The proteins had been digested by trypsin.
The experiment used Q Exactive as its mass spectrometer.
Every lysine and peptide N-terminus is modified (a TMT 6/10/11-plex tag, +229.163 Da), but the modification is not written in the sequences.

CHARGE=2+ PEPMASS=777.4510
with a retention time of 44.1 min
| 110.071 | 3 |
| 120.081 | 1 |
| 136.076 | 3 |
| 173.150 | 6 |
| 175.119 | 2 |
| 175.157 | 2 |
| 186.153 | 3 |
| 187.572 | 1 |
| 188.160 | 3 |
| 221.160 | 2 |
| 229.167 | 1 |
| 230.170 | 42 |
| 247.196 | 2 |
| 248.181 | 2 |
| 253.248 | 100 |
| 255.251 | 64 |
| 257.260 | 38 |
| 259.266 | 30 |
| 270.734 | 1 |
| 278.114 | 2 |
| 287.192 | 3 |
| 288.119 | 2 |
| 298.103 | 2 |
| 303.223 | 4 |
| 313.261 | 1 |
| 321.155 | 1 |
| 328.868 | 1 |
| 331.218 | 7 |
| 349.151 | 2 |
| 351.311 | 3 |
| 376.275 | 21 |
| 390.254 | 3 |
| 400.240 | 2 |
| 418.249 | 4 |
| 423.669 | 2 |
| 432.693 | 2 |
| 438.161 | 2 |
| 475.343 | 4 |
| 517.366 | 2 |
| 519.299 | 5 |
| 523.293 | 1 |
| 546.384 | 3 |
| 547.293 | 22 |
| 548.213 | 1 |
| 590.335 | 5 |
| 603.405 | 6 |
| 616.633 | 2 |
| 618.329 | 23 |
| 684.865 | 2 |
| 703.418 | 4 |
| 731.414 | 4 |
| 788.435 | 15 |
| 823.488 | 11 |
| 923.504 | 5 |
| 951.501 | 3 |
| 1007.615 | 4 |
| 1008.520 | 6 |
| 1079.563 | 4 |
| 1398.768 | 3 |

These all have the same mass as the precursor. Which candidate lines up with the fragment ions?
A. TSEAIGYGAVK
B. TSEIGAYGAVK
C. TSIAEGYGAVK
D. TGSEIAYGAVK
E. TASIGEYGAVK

Answer: A (TSEAIGYGAVK). In terms of matched b and y ions, the counts are 15 for A, 12 for B, 12 for C, 9 for D and 9 for E.

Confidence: almost certain
Identified fragments:
  230.170 intact tag
  618.329 b4
  547.293 b3
  376.275 y1
  788.435 b6
  823.488 y6
  331.218 b1
  603.405 y4
  1008.520 b8
  590.335 a4
  519.299 a3
  923.504 a7
  303.223 a1
  1079.563 b9
  1007.615 y8
  475.343 y2
  418.249 b2
  703.418 a5
  731.414 b5
  546.384 y3
  136.076 immonium Y
  390.254 a2
  951.501 b7
  278.114 internal GYG
  400.240 b2-H2O
  288.119 internal SEA
  349.151 internal GYGA